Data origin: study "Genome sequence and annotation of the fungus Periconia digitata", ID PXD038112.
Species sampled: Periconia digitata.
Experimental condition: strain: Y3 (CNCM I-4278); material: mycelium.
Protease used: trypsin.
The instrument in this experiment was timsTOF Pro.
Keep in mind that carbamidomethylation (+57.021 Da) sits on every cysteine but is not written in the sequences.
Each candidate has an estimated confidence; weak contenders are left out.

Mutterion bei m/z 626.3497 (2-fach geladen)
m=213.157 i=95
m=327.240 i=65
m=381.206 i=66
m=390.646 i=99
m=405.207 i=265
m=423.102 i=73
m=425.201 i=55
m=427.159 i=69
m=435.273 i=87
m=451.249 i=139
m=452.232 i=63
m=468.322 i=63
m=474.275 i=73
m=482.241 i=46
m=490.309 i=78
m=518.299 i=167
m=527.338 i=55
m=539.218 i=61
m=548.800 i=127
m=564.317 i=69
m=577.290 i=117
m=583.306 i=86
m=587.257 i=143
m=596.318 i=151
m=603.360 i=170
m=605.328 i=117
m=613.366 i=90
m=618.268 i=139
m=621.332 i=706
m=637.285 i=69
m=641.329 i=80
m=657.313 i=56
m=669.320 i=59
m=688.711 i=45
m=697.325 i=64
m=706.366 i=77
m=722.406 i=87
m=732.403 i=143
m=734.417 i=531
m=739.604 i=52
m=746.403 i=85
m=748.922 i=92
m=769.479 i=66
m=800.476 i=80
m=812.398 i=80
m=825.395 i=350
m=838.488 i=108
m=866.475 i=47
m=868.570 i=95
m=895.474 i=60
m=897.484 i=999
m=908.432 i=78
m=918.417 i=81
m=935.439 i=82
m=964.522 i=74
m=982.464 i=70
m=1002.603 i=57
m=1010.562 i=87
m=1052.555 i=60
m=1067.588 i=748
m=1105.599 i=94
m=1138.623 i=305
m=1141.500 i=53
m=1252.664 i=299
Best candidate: IAGLYLGEIFR [high]
Modified residues: none
Chemical formula: C60H94N14O15
Theoretical neutral mass: 1250.7023 Da
Explained intensity: 42%
Cleavages seen: 8 of 10
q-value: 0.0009
Taxon: Periconia digitata
Precursor neutral mass: 1250.685 Da
Assigned peaks:
435.273 → y3
518.299 → b5
564.317 → y4
613.366 → b6-H2O
621.332 → y5
734.417 → y6
897.484 → y7
1010.562 → y8
1067.588 → y9
1138.623 → y10